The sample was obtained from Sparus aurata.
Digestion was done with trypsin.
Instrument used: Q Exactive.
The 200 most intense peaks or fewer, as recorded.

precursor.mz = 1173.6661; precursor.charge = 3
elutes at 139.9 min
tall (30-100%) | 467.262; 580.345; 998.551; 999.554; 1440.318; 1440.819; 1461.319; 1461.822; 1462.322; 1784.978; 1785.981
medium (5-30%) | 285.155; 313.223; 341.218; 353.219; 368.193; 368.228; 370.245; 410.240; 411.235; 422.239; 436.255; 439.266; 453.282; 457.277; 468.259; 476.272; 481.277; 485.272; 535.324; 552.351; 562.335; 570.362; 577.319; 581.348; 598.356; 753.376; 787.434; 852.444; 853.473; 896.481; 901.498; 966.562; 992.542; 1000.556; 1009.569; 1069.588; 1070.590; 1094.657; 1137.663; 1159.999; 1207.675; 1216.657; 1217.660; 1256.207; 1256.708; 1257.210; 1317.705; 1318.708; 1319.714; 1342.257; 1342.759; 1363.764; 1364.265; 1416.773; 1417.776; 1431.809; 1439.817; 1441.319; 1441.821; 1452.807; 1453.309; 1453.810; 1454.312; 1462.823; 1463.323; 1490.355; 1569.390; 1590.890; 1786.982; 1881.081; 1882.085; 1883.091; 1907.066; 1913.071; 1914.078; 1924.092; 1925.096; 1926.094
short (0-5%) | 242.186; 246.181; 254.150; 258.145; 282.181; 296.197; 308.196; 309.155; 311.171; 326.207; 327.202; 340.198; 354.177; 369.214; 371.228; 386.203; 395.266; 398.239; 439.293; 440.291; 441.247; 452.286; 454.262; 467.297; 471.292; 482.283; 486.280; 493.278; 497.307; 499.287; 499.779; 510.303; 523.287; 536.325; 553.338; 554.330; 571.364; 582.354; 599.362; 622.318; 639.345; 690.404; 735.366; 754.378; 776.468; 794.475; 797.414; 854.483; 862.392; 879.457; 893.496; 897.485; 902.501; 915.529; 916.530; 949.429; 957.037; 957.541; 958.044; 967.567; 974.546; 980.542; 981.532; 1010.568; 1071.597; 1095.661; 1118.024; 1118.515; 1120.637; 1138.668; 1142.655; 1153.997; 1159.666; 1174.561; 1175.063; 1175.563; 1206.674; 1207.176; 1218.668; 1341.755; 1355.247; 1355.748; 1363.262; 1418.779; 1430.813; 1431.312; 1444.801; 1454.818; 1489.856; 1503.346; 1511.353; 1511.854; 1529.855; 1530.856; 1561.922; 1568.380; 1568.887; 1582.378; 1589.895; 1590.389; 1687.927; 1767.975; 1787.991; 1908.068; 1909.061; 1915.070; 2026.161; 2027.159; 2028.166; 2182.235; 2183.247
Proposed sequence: IGGIGTVPVGR(cit)VETGVLKPGTLVTFAPPNLTTEVK
How sure: fairly high, 90%
Mods: citrullination on R11
Share of listed intensity explained: 61%
Bond coverage: 23 of 34
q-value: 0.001
Species: Sparus aurata
Observed mass: 3517.976 Da
Order not fixed by the main ion series: I1-I4, P8-V9, G10-R11, E13-T14, G15-V16, G20-T21, P28-N29, T32-E33, V34-K35
Ion assignments:
y(2)	246.181
y(4)	476.272
y(5)	577.319
y(6)	690.404
y(8)	901.498
y(9)	998.551
y(9)^2+	499.779
y(10)	1069.588
y(11)	1216.657
y(12)	1317.705
y(13)	1416.773
y(14)	1529.855
y(16)	1687.927
y(17)	1784.978
y(18)	1913.071
y(18)^2+	957.037
y(19)	2026.161
y(21)	2182.235
y(23)^2+	1206.674
y(24)^2+	1256.207
y(26)^2+	1363.262
y(28)^2+	1461.319
y(31)^2+	1589.895
b(4)	341.218
b(5)	398.239
b(6)	499.287
b(7)	598.356
b(9)	794.475
b(12)^2+	554.330
y(9)-18	980.542
y(9)-17	981.532
y(28)-17^2+	1452.807
b(6)-18	481.277
b(7)-18	580.345
b(9)-18	776.468
a(4)	313.223
a(5)	370.245
a(6)	471.292
a(7)	570.362
int(LK)	242.186
int(PVG)	254.150
int(GTV)	258.145
int(GGIG)	285.155
int(VPV)	296.197
int(PPN)	309.155
int(VPVG)	353.219
int(R(cit)VE-18)	368.193
int(PGTL)	369.214
int(IGTV)	371.228
int(R(cit)VE)	386.203
int(PVGR(cit))	411.235
int(PPNL)	422.239
int(PVGR(cit)V)	510.303
int(PPNLT)	523.287
int(PVGR(cit)VE)	639.345
b(6)-18 isotope	482.283
a(7) isotope	571.364
b(7)-18 isotope	581.348
b(7)-18 2nd isotope	582.354
b(7) isotope	599.362
y(8) isotope	902.501
y(18)^2+ isotope	957.541
y(18)^2+ 2nd isotope	958.044
y(9) isotope	999.554
y(9) 2nd isotope	1000.556
y(10) isotope	1070.590
y(10) 2nd isotope	1071.597
y(23)^2+ isotope	1207.176
y(23)^2+ 2nd isotope	1207.675
y(11) isotope	1217.660
y(11) 2nd isotope	1218.668
y(24)^2+ isotope	1256.708
y(24)^2+ 2nd isotope	1257.210
y(12) isotope	1318.708
y(12) 2nd isotope	1319.714
y(26)^2+ isotope	1363.764
y(26)^2+ 2nd isotope	1364.265
y(13) isotope	1417.776
y(13) 2nd isotope	1418.779
y(28)-17^2+ isotope	1453.309
y(28)-17^2+ 2nd isotope	1453.810
y(28)-17^2+ 3rd isotope	1454.312
y(28)^2+ isotope	1461.822
y(28)^2+ 2nd isotope	1462.322
y(28)^2+ 3rd isotope	1462.823
y(14) isotope	1530.856
y(31)^2+ isotope	1590.389
y(31)^2+ 2nd isotope	1590.890
y(17) isotope	1785.981
y(17) 2nd isotope	1786.982
y(17) 3rd isotope	1787.991
y(18) isotope	1914.078
y(18) 2nd isotope	1915.070
y(19) isotope	2027.159
y(19) 2nd isotope	2028.166
y(21) isotope	2183.247